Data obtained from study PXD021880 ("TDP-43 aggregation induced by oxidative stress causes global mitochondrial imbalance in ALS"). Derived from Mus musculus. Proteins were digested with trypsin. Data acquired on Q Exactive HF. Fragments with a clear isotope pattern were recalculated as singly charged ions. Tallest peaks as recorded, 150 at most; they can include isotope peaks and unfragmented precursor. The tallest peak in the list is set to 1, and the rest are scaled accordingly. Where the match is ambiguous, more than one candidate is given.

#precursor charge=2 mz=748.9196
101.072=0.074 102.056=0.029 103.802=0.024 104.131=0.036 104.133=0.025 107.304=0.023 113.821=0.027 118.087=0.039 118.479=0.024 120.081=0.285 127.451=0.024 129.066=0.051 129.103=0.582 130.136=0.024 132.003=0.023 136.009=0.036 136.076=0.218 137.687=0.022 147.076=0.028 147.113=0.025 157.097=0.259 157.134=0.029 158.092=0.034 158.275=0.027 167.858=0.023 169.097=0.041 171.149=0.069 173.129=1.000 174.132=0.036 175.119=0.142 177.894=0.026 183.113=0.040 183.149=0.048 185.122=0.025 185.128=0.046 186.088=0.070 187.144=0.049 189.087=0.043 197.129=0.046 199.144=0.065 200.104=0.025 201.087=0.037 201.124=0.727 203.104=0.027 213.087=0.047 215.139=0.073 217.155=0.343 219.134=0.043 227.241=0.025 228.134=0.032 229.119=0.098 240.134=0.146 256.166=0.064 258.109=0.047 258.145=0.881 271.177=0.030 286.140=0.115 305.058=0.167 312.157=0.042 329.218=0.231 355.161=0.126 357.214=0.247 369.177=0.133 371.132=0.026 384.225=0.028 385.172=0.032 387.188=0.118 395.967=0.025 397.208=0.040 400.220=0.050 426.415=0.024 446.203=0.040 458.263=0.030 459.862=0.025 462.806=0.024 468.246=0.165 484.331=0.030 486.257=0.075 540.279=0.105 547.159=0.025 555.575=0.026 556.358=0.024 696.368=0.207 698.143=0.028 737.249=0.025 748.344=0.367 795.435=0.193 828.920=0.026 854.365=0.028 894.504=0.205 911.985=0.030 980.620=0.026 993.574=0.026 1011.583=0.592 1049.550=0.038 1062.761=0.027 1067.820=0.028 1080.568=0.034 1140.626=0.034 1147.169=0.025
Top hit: TVGVEPAADGKGVVVV
How sure: 0.70
Measured neutral mass: 1495.825 Da
Peak assignments:
imm E 102.06
y1 118.09
internal VG-CO 129.10
internal VG 157.10
internal PA 169.10
a2 173.13
a2+i 174.13
b2-H2O 183.11
y2-H2O 199.14
b2 201.12
y2 217.16
internal VE 229.12
b3-H2O 240.13
internal VGV 256.17
internal AAD 258.11
b3 258.15
internal GVE 286.14
a4 329.22
internal PAAD 355.16
b4 357.21
internal EPAA 369.18
internal VEPA 397.21
a5 458.26
b5-H2O 468.25
b5 486.26
internal PAADGK 540.28
y11-H2O 993.57
y11 1011.58
y12 1140.63